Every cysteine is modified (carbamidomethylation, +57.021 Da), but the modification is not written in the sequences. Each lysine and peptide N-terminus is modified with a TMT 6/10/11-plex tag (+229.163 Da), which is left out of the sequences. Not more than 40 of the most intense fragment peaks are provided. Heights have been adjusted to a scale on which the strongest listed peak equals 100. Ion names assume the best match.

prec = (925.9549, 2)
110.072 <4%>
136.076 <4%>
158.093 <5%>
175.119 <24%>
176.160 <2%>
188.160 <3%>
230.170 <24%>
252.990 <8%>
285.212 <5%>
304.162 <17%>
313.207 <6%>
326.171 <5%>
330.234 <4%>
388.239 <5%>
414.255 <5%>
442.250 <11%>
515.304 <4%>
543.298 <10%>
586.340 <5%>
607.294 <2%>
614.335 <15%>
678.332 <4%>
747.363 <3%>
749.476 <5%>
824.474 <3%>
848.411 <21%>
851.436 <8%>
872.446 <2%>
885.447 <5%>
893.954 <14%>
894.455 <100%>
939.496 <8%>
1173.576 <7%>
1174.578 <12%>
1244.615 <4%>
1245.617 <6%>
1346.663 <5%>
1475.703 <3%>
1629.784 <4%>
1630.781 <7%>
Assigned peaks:
ion	m/z
y1	175.119
y2	304.162
y6	747.363
y7	848.411
y10	1173.576
y11	1244.615
b3	607.294
b4	678.332
y1-NH3	158.093
b2-CH4SO	442.250
b3-CH4SO	543.298
b4-CH4SO	614.335
b6-CH4SO	824.474
b7-CH4SO	939.496
p-CH4SO^2	893.954
internal-PID	326.171
cleaved tag	230.170
Sequences that fit:
#1 M(+15.99)ETAPIDTSNIEER (90%)
Modified residues: oxidation on M1
Elemental formula: C73[13C]4H128N19[15N]O30S
Theoretical neutral mass: 1849.8930 Da
Precursor error: +1.2 ppm
Bonds covered: 6 of 13
Organism: Mus musculus
Precursor neutral mass: 1849.895 Da
Stretches of unproven order: M1-T3, P5-D7, S9-E12

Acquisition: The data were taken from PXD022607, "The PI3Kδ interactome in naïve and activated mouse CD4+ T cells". Source organism: Mus musculus. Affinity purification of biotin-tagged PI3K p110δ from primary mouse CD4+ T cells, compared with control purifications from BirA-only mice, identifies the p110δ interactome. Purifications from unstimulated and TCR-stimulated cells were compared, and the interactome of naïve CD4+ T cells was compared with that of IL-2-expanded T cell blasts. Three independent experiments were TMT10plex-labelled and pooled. Conditions of this sample: material: CD4+ T cell blasts; extract: streptavidin affinity purification; mixed: p110δ-AviTag vs control pull-down, unstimulated vs TCR-stimulated. Digest: trypsin. Spectra from Q Exactive Plus, fragmentation method HCD.